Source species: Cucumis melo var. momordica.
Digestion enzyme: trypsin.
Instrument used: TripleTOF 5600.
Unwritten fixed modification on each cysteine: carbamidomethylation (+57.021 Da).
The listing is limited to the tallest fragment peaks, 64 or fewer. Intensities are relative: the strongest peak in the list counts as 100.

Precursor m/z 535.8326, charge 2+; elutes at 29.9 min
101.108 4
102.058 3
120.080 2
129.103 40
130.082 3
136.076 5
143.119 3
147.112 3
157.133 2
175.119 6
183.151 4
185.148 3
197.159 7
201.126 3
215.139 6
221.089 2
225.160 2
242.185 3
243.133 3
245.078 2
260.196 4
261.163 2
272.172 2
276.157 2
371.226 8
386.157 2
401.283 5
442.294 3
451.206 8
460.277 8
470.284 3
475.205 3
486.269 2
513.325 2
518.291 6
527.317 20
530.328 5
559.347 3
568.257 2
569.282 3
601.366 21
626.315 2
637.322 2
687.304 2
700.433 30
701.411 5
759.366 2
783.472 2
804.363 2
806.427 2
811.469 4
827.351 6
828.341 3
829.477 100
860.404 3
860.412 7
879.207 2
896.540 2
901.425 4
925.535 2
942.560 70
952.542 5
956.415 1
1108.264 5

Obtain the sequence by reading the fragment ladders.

The precursor appears at m/z 535.8326 with charge 2+; its neutral mass is 1069.651 Da.

y ladder, read from the C-terminal end, beginning with water plus a proton (19.018):
y1 175.119: +156.101 = R
y3 401.283: +226.164 = a mass that would fit L/I + L/I
y4 530.328: +129.045 = E
y5 601.366: +71.038 = A
y6 700.433: +99.067 = V
y7 829.477: +129.044 = E
y8 942.560: +113.083 = L/I
MH+ exceeds the last y ion by 128.10, corresponding to K

b ladder, starting at 1.007 for a proton, read from the N-terminus:
b2 242.185: +241.178 = a mass that would fit K + L/I
b3 371.226: +129.041 = E
b(n) 896.540: +525.314 = a gap, not read here
How far from the last b ion to MH+ minus water? 156.11 = R

From these steps alone: KLEVAE[gap 226.164]R. L is written for L/I.

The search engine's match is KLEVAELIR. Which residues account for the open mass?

LI weighs 226.168, for the gap of 226.164.
Calculated mass 1069.650 Da; observed 1069.651 Da.

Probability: 0.99
Ion assignments:
- 101.11: a1
- 175.12: y1
- 215.14: LE-28 internal
- 225.16: b2-17
- 242.19: b2
- 243.13: LE internal
- 371.23: b3
- 401.28: y3
- 527.32: prec-17^2
- 530.33: y4
- 601.37: y5
- 700.43: y6
- 811.47: y7-18
- 829.48: y7
- 896.54: b8
- 925.54: y8-17
- 942.56: y8